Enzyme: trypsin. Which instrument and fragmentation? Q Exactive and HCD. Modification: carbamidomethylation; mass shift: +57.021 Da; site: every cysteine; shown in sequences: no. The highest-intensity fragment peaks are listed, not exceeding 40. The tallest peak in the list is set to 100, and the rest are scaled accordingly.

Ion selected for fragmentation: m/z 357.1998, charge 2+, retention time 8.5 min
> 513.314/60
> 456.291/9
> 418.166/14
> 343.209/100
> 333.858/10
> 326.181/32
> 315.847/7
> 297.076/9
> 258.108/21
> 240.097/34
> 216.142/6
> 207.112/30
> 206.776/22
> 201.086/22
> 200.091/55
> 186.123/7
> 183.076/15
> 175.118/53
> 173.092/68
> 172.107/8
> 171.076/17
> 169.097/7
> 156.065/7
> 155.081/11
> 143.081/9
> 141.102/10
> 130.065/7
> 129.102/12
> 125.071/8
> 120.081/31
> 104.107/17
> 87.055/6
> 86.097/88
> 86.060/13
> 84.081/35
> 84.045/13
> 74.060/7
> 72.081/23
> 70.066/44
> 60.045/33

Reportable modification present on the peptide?
Yes, the peptide carries an acetaldehyde adduct on the N-terminus.

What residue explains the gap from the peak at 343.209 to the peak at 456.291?
The gap equals 113.082 and corresponds to leucine or isoleucine (L/I), which has a residue mass of 113.084.

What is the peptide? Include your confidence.
[+26.0157]-GSSLPAR
Assignment confidence: 85%

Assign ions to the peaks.
ion	m/z
S immonium	60.045
P immonium	70.066
b1	84.045
L/I immonium	86.097
internal PA-CO	141.102
a2	143.081
internal PA	169.097
b2	171.076
y1	175.118
b3-H2O	240.097
b3	258.108
y3-NH3	326.181
y3	343.209
y4	456.291